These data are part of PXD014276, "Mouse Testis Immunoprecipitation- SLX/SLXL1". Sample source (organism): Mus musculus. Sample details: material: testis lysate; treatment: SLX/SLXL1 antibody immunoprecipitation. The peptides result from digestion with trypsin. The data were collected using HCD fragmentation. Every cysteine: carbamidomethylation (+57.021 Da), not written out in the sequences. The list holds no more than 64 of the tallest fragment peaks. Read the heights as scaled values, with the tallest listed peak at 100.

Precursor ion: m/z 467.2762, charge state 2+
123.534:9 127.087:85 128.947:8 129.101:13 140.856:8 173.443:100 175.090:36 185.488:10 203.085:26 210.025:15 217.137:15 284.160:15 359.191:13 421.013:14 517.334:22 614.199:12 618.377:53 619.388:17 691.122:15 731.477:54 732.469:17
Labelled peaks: 129.101 -> y1-18 | 175.090 -> a2 | 203.085 -> b2 | 359.191 -> int TSLG | 517.334 -> y5 | 618.377 -> y6 | 731.477 -> y7
Leading candidate: AMLTSLGLK (probable, 90%)
Modifications: none
Theoretical neutral mass: 932.5365 Da
Mass error: +1.5 ppm
Bonds covered: 3 of 8
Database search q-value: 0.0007
From protein: CAP-Gly domain-containing linker protein 4 (Clip4, Q8CI96)
Organism: Mus musculus
Precursor neutral mass: 932.538 Da